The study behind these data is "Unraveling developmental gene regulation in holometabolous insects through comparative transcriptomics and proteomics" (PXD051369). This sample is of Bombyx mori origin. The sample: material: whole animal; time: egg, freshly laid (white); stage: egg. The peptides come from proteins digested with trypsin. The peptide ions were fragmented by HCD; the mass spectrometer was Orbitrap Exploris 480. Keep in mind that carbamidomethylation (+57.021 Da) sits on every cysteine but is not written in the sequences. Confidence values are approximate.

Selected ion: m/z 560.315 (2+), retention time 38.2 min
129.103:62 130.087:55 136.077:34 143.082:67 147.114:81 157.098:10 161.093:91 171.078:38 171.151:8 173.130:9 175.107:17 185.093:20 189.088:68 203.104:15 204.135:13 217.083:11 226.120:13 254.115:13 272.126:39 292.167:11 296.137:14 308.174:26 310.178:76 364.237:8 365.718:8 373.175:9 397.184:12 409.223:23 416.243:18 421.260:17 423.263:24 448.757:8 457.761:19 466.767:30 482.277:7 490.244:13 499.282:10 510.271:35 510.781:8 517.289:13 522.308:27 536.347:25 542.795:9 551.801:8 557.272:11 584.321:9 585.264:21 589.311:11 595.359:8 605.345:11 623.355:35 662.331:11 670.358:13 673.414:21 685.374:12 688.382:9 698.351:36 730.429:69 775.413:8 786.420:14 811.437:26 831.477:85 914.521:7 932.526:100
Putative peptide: VVD(-h2o)GHVVVEGK
Chance of being right: 35%
Precursor neutral mass: 1118.615 Da
Matched peaks: 129.103 -> y1-H2O, 130.087 -> y1-NH3, 147.114 -> y1, 171.151 -> a2, 204.135 -> y2, 490.244 -> b5, 510.781 -> y10^2+, 551.801 -> p-NH3^2+, 589.311 -> b6, 688.382 -> b7